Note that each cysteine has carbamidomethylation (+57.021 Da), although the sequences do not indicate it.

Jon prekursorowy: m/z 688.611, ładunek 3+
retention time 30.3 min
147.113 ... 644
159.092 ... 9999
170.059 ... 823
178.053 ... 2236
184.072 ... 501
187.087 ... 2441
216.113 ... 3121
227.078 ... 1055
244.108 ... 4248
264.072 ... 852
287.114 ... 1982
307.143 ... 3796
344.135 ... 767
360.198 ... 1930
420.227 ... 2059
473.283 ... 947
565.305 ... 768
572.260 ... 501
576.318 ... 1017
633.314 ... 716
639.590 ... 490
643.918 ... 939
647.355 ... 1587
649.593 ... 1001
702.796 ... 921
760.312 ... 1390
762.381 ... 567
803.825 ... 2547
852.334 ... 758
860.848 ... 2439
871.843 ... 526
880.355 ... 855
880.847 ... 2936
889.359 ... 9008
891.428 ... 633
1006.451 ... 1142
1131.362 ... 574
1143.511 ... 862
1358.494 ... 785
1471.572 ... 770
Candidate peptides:
#1 [+43.0058]-GWGNSDCTHDEDAGVICK 0.80
Fragment ions: imm W = 159.092, y16++ = 889.359, internal-WG = 244.108, y2+ = 307.143, internal-WG-CO = 216.113, y16-NH3++ = 880.847, y14++ = 803.825, y15++ = 860.848, y3+ = 420.227, b2+ = 287.114, y6+ = 647.355, y13++ = 760.312, y9+ = 1006.451, y5+ = 576.318, y12++ = 702.796, y10+ = 1143.511, y16-H2O++ = 880.355, b3+ = 344.135, y15-NH3++ = 852.334, y1+ = 147.113, y8+ = 891.428, y7+ = 762.381, y10++ = 572.260

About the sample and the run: In terms of species, the sample is from Homo sapiens. The study asks whether fibronectin fibril formation starts with an enzyme-dependent step before force transmission, namely fibronectin oxidation by lysyl oxidase family members. Mass spectrometry was used to detect oxidation of lysine residues on fibronectin. Proteins reduced with DTT, alkylated with iodoacetamide, trypsin digested in solution or in gel; C18 desalting; reverse-phase nanoLC on a Reprosil capillary; Q Exactive Plus or HF, positive mode, top 10 or top 18 HCD; MaxQuant or Andromeda search with lysine oxidation as a variable modification. The enzyme used for digestion was trypsin. Which fragmentation method? HCD.